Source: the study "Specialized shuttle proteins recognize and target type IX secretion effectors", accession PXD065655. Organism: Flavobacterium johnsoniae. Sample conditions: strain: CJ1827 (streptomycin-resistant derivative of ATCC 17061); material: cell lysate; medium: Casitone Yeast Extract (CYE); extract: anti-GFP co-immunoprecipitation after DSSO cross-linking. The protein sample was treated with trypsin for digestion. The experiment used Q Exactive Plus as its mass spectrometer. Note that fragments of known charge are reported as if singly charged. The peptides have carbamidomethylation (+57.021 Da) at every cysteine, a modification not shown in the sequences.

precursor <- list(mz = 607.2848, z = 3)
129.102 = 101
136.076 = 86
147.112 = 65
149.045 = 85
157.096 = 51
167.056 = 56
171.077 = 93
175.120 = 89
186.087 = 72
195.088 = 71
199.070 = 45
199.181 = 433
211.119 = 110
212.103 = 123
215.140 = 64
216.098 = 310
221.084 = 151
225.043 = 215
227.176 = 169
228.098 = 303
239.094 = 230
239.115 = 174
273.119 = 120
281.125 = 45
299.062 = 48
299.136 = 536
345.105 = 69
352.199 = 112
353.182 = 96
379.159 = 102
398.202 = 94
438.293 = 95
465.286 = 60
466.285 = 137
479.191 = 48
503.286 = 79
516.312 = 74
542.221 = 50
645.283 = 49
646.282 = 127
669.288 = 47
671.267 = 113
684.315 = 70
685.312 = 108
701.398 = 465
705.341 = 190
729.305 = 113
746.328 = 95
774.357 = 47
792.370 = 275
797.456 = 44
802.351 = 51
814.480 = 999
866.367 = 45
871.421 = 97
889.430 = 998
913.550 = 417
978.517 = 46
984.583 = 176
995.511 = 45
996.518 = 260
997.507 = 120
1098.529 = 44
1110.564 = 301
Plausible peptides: {"TNYYEIFPSSDENLK": 0.99}
Modified residues: none
Formula: C82H118N18O29
Calculated monoisotopic mass: 1818.8312 Da
Precursor error: +0.7 ppm
Explained intensity: 25%
Bond coverage: 9 of 14
Protein's organism: Flavobacterium johnsoniae
Neutral mass: 1818.833 Da
Marked peaks:
* 129.10 = y1-H2O
* 136.08 = Imm-Y
* 147.11 = y1
* 199.07 = b2-NH3
* 216.10 = b2
* 379.16 = b3
* 503.29 = y4
* 542.22 = b4
* 671.27 = b5
* 705.34 = y6
* 774.36 = y7-H2O
* 792.37 = y7
* 871.42 = y8-H2O
* 889.43 = y8